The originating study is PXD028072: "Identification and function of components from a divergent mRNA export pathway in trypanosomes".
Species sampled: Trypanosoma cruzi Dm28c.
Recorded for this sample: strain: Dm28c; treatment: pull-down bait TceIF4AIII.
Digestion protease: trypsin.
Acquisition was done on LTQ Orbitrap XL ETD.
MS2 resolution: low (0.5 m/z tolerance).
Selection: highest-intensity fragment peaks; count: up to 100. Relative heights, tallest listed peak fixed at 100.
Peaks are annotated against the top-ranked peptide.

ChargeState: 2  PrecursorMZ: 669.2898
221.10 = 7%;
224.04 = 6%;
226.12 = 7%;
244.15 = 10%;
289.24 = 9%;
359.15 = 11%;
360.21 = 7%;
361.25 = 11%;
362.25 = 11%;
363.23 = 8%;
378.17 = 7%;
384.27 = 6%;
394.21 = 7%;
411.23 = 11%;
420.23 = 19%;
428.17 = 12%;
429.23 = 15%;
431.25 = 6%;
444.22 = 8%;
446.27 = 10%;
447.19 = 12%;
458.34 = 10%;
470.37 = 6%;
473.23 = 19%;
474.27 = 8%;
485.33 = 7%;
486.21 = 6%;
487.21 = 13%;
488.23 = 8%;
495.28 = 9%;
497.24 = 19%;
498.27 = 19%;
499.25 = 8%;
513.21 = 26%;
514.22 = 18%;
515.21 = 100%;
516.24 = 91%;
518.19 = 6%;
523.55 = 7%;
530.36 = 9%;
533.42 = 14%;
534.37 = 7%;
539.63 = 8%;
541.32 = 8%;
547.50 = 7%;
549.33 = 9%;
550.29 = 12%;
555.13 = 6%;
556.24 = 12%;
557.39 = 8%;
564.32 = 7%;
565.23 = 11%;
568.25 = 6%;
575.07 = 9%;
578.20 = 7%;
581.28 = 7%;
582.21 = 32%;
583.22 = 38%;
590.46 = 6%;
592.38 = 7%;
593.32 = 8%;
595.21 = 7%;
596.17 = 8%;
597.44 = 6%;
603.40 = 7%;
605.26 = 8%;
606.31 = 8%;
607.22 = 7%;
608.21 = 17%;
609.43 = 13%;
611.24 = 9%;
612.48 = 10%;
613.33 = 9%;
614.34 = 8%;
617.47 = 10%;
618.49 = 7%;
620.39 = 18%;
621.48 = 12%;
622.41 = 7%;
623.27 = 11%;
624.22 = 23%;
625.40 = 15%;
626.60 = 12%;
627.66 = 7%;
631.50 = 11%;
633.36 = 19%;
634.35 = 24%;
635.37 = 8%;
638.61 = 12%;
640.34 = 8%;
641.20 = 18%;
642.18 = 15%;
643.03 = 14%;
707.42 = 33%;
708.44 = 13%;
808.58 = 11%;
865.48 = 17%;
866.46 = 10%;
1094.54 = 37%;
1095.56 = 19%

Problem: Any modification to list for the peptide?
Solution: No modification to report.

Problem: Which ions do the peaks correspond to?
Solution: 289.24 -> y2+ | 420.23 -> y3+ | 533.42 -> y4+ | 620.39 -> y5+ | 707.42 -> y6+ | 808.58 -> y7+ | 865.48 -> y8+ | 1094.54 -> y11+ | 612.48 -> y12++ | 244.15 -> b2+ | 473.23 -> b5+ | 530.36 -> b6+ | 515.21 -> y4-H2O+ | 226.12 -> b2-H2O+ | 513.21 -> b6-NH3+ | 474.27 -> b5+ iso1 | 534.37 -> y4+ iso1 | 708.44 -> y6+ iso1 | 866.46 -> y8+ iso1 | 1095.56 -> y11+ iso1

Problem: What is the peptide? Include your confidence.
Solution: NEGGDGTSSLMNR
Assignment confidence: almost certain
Alternative assignments: nothing close

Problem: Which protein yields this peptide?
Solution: pyridoxal kinase (TCDM_01468, V5BPL8), residues 265 to 277.